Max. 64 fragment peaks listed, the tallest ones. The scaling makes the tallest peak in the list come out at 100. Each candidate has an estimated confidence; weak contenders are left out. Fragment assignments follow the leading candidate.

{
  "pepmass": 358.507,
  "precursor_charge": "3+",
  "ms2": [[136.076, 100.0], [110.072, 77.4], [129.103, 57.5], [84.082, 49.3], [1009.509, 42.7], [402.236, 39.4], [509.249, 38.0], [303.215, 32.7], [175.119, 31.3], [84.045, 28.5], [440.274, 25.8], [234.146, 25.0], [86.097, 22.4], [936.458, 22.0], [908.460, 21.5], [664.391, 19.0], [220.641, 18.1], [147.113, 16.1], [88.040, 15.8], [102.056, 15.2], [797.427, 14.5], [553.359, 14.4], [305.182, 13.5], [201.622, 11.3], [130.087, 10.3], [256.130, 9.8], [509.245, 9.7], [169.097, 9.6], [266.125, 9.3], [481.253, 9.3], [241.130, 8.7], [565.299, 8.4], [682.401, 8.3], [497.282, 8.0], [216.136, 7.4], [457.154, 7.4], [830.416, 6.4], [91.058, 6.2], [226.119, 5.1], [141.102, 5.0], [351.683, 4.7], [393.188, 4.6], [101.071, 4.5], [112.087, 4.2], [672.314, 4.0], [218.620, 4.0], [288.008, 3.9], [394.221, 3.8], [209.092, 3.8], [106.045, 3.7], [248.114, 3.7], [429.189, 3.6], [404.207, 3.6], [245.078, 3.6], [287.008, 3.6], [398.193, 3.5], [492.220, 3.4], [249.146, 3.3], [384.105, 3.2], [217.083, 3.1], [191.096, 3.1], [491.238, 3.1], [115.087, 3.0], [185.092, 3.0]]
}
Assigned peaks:
| m/z | ion |
|---|---|
| 175.119 | y1+ |
| 303.215 | y2+ |
| 440.274 | y3+ |
| 220.641 | y3++ |
| 553.359 | y4+ |
| 682.401 | y5+ |
| 797.427 | y6+ |
| 664.391 | y5-H2O+ |
| 908.460 | y7-H2O+ |
| 457.154 | b4-CH4SO+ |
| 84.045 | imm E-H2O |
| 84.082 | imm K-NH3 |
| 86.097 | imm L/I |
| 88.040 | imm D |
| 102.056 | imm E |
| 110.072 | imm H |
| 112.087 | imm R-NH3 |
Interpretation: M[+15.9949]EDELHKR
Confidence in the match: confident
Runners-up: none in contention
Theoretical neutral mass: 1072.4971 Da; Matched intensity: 42%; Bond coverage: 6 of 7; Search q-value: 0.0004; From protein: ATP-dependent Clp protease ATP-binding subunit ClpC1 (clpC4, A0ABY3Z1N9); Protein positions: 506-513; Species: Streptomyces rimosus

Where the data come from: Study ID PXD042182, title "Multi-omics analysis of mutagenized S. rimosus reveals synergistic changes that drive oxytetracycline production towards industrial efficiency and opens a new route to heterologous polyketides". Organism of origin: Streptomyces rimosus subsp. rimosus. Digestion was done with trypsin. The mass spectrometer was Q Exactive HF. Peaks come from MaxQuant's processed lists, in which most multiply charged fragments are given as 1+.